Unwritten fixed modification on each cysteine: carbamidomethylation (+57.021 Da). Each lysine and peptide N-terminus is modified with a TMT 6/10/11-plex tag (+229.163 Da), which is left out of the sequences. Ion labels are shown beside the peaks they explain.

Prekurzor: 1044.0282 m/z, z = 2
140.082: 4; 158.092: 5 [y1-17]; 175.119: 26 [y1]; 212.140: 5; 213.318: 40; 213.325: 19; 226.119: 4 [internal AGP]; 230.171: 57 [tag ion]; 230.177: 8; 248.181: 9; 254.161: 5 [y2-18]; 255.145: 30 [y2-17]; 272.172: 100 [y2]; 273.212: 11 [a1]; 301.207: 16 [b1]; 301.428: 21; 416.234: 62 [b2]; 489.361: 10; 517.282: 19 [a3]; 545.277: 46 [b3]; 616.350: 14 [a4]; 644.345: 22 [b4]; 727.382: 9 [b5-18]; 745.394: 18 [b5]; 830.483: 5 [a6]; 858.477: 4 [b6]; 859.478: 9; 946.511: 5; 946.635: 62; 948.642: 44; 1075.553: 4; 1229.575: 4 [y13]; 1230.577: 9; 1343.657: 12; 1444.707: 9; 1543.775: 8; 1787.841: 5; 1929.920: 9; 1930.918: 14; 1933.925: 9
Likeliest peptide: ADEVTLSEAGSTAGPAEPR [probable, 90%]
Elemental formula: C84[13C]4H144N23[15N]O34
Calculated mass: 2086.0381 Da
Precursor error: +1.8 ppm
Explained intensity: 59%
Bond coverage: 8 of 18
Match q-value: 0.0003
Protein match: Paralemmin-1 (Palm, Q9Z0P4)
Protein positions: 238-256
Protein's organism: Mus musculus
Measured neutral mass: 2086.042 Da
Residues the ladder does not order: S7-E17

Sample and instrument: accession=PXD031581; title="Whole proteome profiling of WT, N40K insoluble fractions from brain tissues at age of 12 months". This one is from Mus musculus. Recorded for this sample: run type: fraction series; material: hippocampus; time: 12 months of age; extract: RIPA-insoluble fraction (8 M urea, 2% SDS); tmt mix: wild type and N40K transgenic; fraction: 15. Digestion protease: trypsin. Spectra were recorded on Q Exactive HF using HCD fragmentation.